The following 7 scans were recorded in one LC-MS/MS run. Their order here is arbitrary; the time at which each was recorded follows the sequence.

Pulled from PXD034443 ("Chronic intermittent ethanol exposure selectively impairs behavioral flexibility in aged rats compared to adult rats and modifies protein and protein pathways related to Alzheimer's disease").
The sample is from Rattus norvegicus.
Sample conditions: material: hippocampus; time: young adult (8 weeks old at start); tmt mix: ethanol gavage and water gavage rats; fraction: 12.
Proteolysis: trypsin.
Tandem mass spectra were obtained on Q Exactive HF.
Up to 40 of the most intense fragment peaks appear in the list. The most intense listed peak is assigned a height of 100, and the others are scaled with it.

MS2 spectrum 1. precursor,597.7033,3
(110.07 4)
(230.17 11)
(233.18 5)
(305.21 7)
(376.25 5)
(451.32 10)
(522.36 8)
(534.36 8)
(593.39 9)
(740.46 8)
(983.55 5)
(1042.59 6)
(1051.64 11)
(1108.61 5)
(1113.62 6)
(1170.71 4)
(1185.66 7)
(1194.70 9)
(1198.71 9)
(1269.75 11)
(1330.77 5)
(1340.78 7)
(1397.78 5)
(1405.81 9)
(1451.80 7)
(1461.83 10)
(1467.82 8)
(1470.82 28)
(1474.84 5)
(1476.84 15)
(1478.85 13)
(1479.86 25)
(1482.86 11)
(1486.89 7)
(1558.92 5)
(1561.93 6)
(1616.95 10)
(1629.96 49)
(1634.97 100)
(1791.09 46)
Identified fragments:
y1+ 451.32
y2+ 522.36
y3+ 593.39
y4+ 740.46
y6+ 983.55
b1+ 376.25
b4+ 1051.64
b5+ 1198.71
b6+ 1269.75
b7+ 1340.78
a5+ 1170.71
precursor+ 1791.09
intact tag 305.21
Possible sequences:
1. (tmtpro)-AK(tmtpro)NEFAAK(tmtpro) - 0.99
Recorded at 43.9 min

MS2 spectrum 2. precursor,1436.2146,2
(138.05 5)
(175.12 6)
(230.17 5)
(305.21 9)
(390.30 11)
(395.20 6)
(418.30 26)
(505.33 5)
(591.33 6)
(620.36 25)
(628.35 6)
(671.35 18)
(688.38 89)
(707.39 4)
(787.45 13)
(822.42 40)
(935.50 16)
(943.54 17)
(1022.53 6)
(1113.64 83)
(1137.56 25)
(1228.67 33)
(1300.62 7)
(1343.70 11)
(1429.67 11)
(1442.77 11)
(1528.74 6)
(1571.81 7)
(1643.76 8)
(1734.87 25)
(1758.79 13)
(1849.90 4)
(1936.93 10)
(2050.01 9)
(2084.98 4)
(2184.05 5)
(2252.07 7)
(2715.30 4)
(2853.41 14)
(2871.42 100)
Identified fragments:
y1+ 175.12
y3+ 395.20
y5+ 591.33
y6+ 688.38
y7+ 787.45
y9+ 943.54
y11+ 1113.64
y12+ 1228.67
y13+ 1343.70
y14+ 1442.77
y15+ 1571.81
y16+ 1734.87
y17+ 1849.90
y18+ 1936.93
y19+ 2050.01
y21+ 2252.07
b1+ 418.30
b2+ 505.33
b3+ 620.36
b4+ 707.39
b5+ 822.42
b6+ 935.50
b7+ 1022.53
b8+ 1137.56
b9+ 1300.62
b10+ 1429.67
b11+ 1528.74
b12+ 1643.76
b13+ 1758.79
b17+ 2084.98
b18+ 2184.05
y6-NH3+ 671.35
a1+ 390.30
precursor+ 2871.42
intact tag 305.21
Possible sequences:
1. (tmtpro)-ISDSDISDYEVDDGIGVVPPVGYR - 0.99
Recorded at 91.8 min

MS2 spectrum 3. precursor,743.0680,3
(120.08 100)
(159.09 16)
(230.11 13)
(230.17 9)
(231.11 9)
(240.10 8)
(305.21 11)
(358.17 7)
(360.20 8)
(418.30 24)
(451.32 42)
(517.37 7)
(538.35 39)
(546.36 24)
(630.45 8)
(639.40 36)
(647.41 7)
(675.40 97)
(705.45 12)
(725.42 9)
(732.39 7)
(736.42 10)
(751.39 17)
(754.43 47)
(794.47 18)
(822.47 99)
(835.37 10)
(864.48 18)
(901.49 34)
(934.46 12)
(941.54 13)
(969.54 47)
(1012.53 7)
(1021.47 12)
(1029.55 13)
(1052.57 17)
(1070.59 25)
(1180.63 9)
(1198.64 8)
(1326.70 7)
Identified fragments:
y1+ 451.32
y2+ 538.35
y3+ 639.40
y4+ 754.43
y5+ 901.49
y6+ 1029.55
b1+ 418.30
b2+ 546.36
b3+ 675.40
b4+ 822.47
b5+ 969.54
b6+ 1070.59
b7+ 1198.64
b8+ 1326.70
y4-H2O+ 736.42
y6-NH3+ 1012.53
b6-H2O+ 1052.57
b7-H2O+ 1180.63
a3+ 647.41
a4+ 794.47
a5+ 941.54
int. TQ 230.11
int. TQQ 358.17
immonium F 120.08
intact tag 305.21
Possible sequences:
1. (tmtpro)-LQEFFTQQFDTSK(tmtpro) - 0.99
Another precursor seems to contribute: (tmtpro)-FSPDLWGVSVC(cam)TVDGQR (3+, m/z 743.04): y3+ 360.20, b4+ 751.39, y7+ 835.37, b5+ 864.48, y9+ 1021.47
Recorded at 91.2 min

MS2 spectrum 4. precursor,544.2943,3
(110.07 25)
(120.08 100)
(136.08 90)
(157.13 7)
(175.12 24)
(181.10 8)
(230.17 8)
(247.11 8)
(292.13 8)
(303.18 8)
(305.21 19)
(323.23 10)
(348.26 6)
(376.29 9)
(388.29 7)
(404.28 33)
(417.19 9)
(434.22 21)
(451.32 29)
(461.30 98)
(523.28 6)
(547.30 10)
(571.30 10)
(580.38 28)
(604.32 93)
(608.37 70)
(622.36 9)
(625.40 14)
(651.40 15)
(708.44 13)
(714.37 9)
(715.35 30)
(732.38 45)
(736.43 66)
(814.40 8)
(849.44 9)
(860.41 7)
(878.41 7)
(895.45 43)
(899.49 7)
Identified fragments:
y1+ 175.12
y2+ 303.18
y3+ 434.22
y4+ 547.30
y5+ 604.32
y6+ 732.38
y7+ 895.45
b1+ 404.28
b2+ 461.30
b3+ 608.37
b4+ 736.43
b5+ 899.49
y3-NH3+ 417.19
y6-NH3+ 715.35
a1+ 376.29
a3+ 580.38
a4+ 708.44
int. QY 292.13
immonium F 120.08
immonium Y 136.08
intact tag 305.21
Possible sequences:
1. (tmtpro)-VGFQYQGIMQR - 0.99
Recorded at 69.5 min

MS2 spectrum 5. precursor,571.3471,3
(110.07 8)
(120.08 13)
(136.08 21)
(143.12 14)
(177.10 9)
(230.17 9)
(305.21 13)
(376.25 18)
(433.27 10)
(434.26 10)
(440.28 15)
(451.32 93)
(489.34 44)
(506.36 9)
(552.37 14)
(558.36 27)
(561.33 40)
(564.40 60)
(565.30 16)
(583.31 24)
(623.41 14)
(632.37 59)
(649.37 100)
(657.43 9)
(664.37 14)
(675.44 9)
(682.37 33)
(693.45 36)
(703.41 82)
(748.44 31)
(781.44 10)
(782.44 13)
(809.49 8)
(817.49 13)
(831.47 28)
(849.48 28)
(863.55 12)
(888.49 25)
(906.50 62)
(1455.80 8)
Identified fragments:
y1+ 451.32
y2+ 564.40
y3+ 693.45
y5+ 863.55
b1+ 376.25
b2+ 489.34
b3+ 649.37
b4+ 748.44
b5+ 849.48
b6+ 906.50
y3-H2O+ 675.44
b5-H2O+ 831.47
b6-H2O+ 888.49
intact tag 305.21
Possible sequences:
1. (tmtpro)-ALC(cam)VTGLELK(tmtpro) - 0.99
Recorded at 83.1 min

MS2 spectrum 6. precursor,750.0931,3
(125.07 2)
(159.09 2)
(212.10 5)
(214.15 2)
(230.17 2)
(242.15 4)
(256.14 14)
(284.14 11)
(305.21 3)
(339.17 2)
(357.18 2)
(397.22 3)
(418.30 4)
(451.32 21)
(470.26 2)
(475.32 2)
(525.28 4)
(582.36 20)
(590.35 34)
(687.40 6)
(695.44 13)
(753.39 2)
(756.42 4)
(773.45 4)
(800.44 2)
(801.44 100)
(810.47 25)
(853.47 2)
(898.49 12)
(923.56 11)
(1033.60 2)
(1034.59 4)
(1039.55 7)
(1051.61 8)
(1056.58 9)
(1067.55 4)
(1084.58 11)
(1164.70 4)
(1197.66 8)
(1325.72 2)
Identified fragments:
y1+ 451.32
y2+ 582.36
y3+ 695.44
y4+ 810.47
y5+ 923.56
y6+ 1051.61
y7+ 1164.70
b1+ 418.30
b2+ 475.32
b3+ 590.35
b4+ 687.40
b5+ 801.44
b6+ 898.49
b7+ 1084.58
b8+ 1197.66
b9+ 1325.72
y4-NH3++ 397.22
y6-H2O+ 1033.60
y6-NH3+ 1034.59
b7-NH3+ 1067.55
a5+ 773.45
a7+ 1056.58
int. PN 212.10
int. LQ-CO 214.15
int. LQ 242.15
int. PW-CO 256.14
int. PW 284.14
int. QID 357.18
int. LQID 470.26
int. PWLQ 525.28
int. PWLQID 753.39
immonium W 159.09
intact tag 305.21
Possible sequences:
1. (tmtpro)-IGDPNPWLQIDLMK(tmtpro) - 0.99
Recorded at 98.8 min

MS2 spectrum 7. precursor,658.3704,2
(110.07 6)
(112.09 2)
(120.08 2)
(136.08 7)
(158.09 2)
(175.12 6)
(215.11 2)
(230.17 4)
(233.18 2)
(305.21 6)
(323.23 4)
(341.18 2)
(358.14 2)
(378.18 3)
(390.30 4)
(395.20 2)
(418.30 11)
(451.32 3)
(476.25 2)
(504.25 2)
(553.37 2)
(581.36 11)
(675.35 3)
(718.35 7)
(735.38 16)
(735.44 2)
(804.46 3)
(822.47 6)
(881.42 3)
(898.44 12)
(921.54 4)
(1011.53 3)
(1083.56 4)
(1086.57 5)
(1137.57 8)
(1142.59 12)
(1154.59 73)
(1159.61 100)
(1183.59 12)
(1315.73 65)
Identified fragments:
y1+ 175.12
y3+ 395.20
y7+ 735.38
y8+ 898.44
b1+ 418.30
b2+ 581.36
b4+ 735.44
b5+ 822.47
b6+ 921.54
y1-NH3+ 158.09
y2-NH3+ 215.11
y3-NH3+ 378.18
y7-NH3+ 718.35
y8-NH3+ 881.42
b5-H2O+ 804.46
a1+ 390.30
a2+ 553.37
precursor+ 1315.73
int. PGSV 341.18
int. PGSVY 504.25
immonium R-NH3 112.09
immonium Y 136.08
intact tag 305.21
Possible sequences:
1. (tmtpro)-LYPGSVYGR - 0.99
Recorded at 58.6 min